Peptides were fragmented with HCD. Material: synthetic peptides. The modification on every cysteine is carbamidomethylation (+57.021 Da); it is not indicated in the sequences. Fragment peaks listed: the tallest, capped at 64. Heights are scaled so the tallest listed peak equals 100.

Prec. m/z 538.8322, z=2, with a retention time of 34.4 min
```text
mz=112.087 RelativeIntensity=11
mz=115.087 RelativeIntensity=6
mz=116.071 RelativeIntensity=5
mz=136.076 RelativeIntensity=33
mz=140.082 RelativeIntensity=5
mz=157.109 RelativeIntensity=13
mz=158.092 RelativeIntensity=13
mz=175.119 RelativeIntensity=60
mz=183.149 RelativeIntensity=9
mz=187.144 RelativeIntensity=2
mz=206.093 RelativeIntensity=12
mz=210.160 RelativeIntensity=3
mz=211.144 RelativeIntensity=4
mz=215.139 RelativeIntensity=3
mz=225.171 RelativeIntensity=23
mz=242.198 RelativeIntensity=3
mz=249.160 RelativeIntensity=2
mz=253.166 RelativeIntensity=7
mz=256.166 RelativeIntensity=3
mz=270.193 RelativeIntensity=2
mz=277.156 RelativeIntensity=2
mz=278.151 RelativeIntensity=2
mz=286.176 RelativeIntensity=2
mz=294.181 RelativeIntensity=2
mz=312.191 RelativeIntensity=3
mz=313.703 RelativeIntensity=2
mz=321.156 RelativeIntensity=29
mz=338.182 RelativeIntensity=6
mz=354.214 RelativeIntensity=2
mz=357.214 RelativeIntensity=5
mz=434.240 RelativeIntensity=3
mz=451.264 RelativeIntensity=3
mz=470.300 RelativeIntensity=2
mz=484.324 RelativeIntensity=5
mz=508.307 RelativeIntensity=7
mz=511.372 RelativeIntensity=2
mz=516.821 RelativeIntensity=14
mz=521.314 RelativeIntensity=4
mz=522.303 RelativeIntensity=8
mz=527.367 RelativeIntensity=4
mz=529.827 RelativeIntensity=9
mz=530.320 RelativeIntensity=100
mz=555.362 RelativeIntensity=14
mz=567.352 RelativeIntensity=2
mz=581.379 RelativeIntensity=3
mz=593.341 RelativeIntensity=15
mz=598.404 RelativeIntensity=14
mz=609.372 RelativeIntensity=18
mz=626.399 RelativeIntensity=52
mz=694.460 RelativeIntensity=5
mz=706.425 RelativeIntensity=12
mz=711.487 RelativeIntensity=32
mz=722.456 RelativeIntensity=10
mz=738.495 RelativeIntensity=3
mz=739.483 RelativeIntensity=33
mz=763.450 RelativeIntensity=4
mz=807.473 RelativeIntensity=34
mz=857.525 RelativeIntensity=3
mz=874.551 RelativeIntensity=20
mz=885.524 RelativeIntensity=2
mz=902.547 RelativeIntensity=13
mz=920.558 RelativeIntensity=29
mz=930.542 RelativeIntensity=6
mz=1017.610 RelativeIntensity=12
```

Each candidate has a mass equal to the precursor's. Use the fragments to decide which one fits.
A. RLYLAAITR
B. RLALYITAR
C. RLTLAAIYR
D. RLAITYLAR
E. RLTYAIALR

C - RLTLAAIYR. The number of matched b and y ions is 5 for A, 5 for B, 15 for C, 7 for D and 6 for E.

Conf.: almost certain
Marked peaks: y1 175.12; y2 338.18; y3 451.26; y4 522.30; y5 593.34; y6 706.43; y7 807.47; y8 920.56; b2 270.19; b4 484.32; b5 555.36; b6 626.40; b6^2 313.70; b7 739.48; b8 902.55; y1-H2O 157.11; y1-NH3 158.09; y2-NH3 321.16; y3-NH3 434.24; b2-NH3 253.17; b3-NH3 354.21; b6-NH3 609.37; b7-NH3 722.46; b8-NH3 885.52; a2 242.20; a5 527.37; a6 598.40; a7 711.49; a8 874.55; p-H2O^2 529.83; p-NH3^2 530.32; int. LT-CO 187.14; int. LT 215.14; int. IY-CO 249.16; int. LAA 256.17; int. IY 277.16; int. TLA 286.18; int. TLAA 357.21; imm(R-NH3) 112.09; imm(Y) 136.08